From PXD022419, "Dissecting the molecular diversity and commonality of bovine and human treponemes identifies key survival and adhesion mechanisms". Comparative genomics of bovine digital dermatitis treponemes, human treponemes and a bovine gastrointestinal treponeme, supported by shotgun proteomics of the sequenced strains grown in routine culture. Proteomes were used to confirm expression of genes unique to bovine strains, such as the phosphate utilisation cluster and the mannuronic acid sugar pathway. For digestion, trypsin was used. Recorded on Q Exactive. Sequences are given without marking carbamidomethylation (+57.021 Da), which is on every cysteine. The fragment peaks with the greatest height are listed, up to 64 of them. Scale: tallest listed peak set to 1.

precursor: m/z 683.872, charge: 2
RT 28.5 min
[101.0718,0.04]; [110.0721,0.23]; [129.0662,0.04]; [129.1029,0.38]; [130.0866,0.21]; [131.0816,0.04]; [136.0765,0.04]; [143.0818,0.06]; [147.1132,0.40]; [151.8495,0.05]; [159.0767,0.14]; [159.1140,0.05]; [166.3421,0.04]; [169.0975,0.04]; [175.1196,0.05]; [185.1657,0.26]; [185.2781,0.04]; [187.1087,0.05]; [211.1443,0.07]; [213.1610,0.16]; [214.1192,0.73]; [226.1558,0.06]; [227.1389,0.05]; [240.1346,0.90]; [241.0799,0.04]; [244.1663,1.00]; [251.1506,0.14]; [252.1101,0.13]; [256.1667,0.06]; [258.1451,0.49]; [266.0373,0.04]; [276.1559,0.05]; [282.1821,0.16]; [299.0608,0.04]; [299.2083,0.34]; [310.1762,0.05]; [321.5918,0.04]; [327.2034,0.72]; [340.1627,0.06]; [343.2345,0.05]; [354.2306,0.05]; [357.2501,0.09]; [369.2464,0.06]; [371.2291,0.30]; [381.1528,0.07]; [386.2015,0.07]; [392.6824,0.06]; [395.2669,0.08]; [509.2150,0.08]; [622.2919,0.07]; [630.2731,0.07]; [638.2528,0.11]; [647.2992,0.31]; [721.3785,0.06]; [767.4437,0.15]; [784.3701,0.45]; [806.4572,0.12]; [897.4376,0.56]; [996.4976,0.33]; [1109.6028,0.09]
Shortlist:
#1 ASVLVLHNEQEK | firm, 99%
Mods: none
Calculated monoisotopic mass: 1365.7252 Da
Matched intensity: 49%
Cleavages seen: 8 of 11
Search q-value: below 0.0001
Protein match: V-type ATP synthase subunit I (atpI, A0A0B7GQ65)
Position in protein: 8-19
Precursor neutral mass: 1365.729 Da
What each peak is: 101.07 is imm. Q; 110.07 is imm. H; 129.10 is y1-H2O; 130.09 is y1-NH3; 131.08 is a2; 147.11 is y1; 159.08 is b2; 159.11 is internal SV-CO; 169.10 is internal SV-H2O; 185.17 is internal VL-CO; 187.11 is internal SV; 213.16 is internal VL; 240.13 is b3-H2O; 251.15 is internal LH; 252.11 is internal HN; 258.15 is b3; 276.16 is y2; 343.23 is a4; 371.23 is b4; 381.15 is internal HNE; 386.20 is y3-H2O; 392.68 is y6++; 630.27 is y5-NH3; 647.30 is y5; 897.44 is y7; 1109.60 is y9